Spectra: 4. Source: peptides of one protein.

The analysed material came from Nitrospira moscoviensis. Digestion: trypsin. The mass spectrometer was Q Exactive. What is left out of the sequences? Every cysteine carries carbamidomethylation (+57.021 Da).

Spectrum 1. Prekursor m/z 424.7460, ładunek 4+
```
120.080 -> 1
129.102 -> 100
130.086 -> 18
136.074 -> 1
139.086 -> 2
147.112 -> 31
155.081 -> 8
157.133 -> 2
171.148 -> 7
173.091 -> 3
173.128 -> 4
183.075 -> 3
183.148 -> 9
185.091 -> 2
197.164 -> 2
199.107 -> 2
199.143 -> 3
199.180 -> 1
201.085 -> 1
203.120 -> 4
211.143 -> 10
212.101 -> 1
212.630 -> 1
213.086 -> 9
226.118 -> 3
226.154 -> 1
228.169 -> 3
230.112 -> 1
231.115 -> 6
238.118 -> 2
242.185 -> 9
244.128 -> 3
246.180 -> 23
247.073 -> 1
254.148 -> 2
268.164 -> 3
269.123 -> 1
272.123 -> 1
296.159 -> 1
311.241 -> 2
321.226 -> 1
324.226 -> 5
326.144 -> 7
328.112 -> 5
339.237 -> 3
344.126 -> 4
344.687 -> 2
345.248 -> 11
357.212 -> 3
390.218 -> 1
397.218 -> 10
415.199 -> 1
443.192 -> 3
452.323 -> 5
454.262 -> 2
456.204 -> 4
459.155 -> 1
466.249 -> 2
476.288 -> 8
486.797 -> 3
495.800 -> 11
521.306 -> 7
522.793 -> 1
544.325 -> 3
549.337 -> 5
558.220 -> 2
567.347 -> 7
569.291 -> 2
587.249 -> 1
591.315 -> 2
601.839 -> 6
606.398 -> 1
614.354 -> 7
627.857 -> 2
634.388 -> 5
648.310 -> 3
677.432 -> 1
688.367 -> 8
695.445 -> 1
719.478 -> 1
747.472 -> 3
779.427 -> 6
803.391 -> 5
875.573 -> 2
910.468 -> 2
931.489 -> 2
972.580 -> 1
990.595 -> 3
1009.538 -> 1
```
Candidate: EAIKPLLKDPDMVVK (0.99)
Labelled peaks:
m/z 129.102: y1-18
m/z 130.086: y1-17
m/z 147.112: y1
m/z 173.091: a2
m/z 173.128: y3^2
m/z 183.075: b2-18
m/z 201.085: b2
m/z 212.630: b4-18^2
m/z 228.169: y2-18
m/z 246.180: y2
m/z 296.159: y5^2
m/z 324.226: int(PLL)
m/z 328.112: int(DPD)
m/z 339.237: int(IKP)
m/z 344.126: int(PDM)
m/z 344.687: y6^2
m/z 345.248: y3
m/z 357.212: int(LKD)
m/z 443.192: int(PDMV)
m/z 452.323: int(IKPL)
m/z 454.262: int(LKDP)
m/z 456.204: int(KDPD)
m/z 459.155: int(DPDM)
m/z 466.249: y8^2
m/z 476.288: y4
m/z 495.800: b9-18^2
m/z 521.306: b5-18
m/z 522.793: y9^2
m/z 544.325: b10-18^2
m/z 567.347: int(PLLKD)
m/z 591.315: y5
m/z 601.839: b11-18^2
m/z 627.857: y11^2
m/z 634.388: b6-18
m/z 688.367: y6
m/z 747.472: b7-18
m/z 803.391: y7
m/z 875.573: b8-18
m/z 931.489: y8
m/z 990.595: b9-18

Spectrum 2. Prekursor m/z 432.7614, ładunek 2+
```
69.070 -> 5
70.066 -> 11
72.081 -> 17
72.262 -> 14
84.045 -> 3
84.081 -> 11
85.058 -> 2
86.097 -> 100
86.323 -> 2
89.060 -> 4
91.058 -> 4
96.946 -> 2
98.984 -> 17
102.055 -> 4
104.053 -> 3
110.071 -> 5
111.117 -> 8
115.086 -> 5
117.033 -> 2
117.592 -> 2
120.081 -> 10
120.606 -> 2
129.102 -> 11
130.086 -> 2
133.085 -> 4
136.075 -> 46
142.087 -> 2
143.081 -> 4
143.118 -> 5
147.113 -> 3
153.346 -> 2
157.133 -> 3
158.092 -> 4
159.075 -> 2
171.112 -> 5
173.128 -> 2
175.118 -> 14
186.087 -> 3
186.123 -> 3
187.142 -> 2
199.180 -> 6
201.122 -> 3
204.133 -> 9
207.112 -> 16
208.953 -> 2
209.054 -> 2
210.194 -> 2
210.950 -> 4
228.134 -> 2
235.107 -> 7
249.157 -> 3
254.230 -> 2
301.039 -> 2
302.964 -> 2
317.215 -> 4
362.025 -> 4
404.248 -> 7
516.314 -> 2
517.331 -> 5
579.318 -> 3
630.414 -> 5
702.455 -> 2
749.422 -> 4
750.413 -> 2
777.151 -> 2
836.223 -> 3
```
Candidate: YAILSLGK (0.99)
Labelled peaks:
m/z 84.081: immonium K-17
m/z 86.097: immonium L/I
m/z 129.102: y1-18
m/z 130.086: y1-17
m/z 136.075: immonium Y
m/z 143.118: int(LG-28)
m/z 147.113: y1
m/z 171.112: int(LG)
m/z 173.128: int(LS-28)
m/z 186.123: y2-18
m/z 201.122: int(LS)
m/z 204.133: y2
m/z 207.112: a2
m/z 235.107: b2
m/z 317.215: y3
m/z 404.248: y4
m/z 517.331: y5
m/z 630.414: y6

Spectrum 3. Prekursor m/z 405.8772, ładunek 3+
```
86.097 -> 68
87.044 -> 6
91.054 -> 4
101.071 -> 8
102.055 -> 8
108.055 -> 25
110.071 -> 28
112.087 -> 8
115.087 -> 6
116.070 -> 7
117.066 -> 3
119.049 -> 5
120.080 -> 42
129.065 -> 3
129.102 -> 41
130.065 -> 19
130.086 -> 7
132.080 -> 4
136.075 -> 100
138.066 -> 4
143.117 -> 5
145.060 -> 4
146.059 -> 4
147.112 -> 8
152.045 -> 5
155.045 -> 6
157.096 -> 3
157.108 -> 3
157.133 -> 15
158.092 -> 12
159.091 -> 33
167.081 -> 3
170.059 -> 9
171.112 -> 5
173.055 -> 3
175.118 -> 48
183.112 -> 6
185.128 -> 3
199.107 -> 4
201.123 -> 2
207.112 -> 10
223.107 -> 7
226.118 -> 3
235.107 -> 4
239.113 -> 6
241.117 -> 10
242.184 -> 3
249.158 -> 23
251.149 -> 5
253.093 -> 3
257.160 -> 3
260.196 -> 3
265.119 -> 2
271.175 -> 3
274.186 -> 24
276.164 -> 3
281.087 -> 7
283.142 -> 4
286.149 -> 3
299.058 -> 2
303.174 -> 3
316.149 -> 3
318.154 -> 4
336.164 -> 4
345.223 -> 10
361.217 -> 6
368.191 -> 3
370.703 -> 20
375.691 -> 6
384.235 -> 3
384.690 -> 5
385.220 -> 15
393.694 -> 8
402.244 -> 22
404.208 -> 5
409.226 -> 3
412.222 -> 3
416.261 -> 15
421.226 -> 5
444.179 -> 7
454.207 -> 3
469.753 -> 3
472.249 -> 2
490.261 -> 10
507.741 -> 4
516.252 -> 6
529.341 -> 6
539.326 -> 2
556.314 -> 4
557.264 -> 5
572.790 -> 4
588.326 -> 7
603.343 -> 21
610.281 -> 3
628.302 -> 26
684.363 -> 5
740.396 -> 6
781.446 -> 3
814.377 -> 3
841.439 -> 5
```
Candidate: ALRDGDWQVR (0.99)
Labelled peaks:
m/z 86.097: immonium L/I
m/z 101.071: immonium Q
m/z 112.087: immonium R-17
m/z 157.108: y1-18
m/z 157.133: a2
m/z 158.092: y1-17
m/z 159.091: immonium W
m/z 175.118: y1
m/z 185.128: b2
m/z 257.160: y2-17
m/z 274.186: y2
m/z 286.149: y4-17^2
m/z 384.235: y3-18
m/z 385.220: y3-17
m/z 402.244: y3
m/z 444.179: int(RDGD)
m/z 507.741: y8-17^2
m/z 516.252: y8^2
m/z 572.790: y9^2
m/z 588.326: y4
m/z 628.302: b6
m/z 814.377: b7
Looks chimeric with: LYPTHLESVR (3+, m/z 405.55): y3 361.217, y4 490.261, y5 603.343, y6 740.396

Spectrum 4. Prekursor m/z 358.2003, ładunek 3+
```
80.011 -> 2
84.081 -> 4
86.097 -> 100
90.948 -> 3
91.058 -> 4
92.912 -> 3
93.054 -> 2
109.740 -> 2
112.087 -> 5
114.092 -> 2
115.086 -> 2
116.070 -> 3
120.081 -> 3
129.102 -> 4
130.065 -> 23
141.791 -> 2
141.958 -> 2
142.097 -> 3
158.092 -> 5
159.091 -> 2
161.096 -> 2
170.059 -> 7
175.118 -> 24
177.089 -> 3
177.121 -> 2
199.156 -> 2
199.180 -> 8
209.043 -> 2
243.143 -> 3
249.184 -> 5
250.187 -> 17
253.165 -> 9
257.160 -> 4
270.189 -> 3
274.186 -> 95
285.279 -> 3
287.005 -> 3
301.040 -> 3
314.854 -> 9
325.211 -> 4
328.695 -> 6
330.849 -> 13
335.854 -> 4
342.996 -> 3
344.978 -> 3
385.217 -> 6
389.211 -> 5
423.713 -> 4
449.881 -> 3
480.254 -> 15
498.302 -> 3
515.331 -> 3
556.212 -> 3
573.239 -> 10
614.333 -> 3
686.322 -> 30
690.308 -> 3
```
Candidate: LLRDWDVR (0.99)
Labelled peaks:
m/z 86.097: immonium L/I
m/z 112.087: immonium R-17
m/z 158.092: y1-17
m/z 159.091: immonium W
m/z 175.118: y1
m/z 199.180: a2
m/z 257.160: y2-17
m/z 270.189: int(LR)
m/z 274.186: y2
m/z 385.217: int(LRD)
m/z 389.211: y3
m/z 423.713: y6^2
m/z 480.254: y7^2
m/z 498.302: b4
m/z 573.239: int(RDWD)

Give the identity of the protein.
HEAT repeat domain-containing protein (NITMOv2_1179, A0A0K2G9J4).

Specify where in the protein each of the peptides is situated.
ALRDGDWQVR (94-103), LLRDWDVR (124-131), YAILSLGK (133-140), EAIKPLLKDPDMVVK (238-252).

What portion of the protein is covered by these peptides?
41 of its 274 residues (15%).